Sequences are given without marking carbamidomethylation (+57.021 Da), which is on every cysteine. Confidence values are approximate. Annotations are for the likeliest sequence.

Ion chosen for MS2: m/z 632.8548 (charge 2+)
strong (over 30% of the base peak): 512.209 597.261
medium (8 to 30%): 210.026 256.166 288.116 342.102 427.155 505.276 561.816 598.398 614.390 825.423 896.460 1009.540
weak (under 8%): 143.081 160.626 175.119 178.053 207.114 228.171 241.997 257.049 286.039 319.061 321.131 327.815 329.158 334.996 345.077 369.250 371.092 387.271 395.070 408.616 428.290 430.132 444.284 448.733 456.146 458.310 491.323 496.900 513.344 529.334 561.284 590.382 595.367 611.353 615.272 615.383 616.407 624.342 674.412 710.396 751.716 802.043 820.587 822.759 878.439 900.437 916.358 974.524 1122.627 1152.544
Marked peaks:
y1 175.119
y3 387.271
y4 458.310
y5 595.367
y6 710.396
y7 825.423
y8 896.460
y8++ 448.733
y9 1009.540
y9++ 505.276
y10 1122.627
y10++ 561.816
b1 143.081
b2 256.166
b3 369.250
b8 878.439
a2 228.171
parent-NH3++ 624.342
Proposed sequence: [Carbamyl]-VLIADDHAVLR
Confidence: 80%
Not ruled out: anything else 20%
Neutral mass: 1263.695 Da

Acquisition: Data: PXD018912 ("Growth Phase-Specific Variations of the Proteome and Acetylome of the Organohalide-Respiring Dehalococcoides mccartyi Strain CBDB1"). Sample from Dehalococcoides mccartyi CBDB1. Sample details: strain: CBDB1; material: cells; medium: carbonate-buffered synthetic medium with acetate, hydrogen and 1,2,3-trichlorobenzene. Enzyme used for proteolysis: trypsin.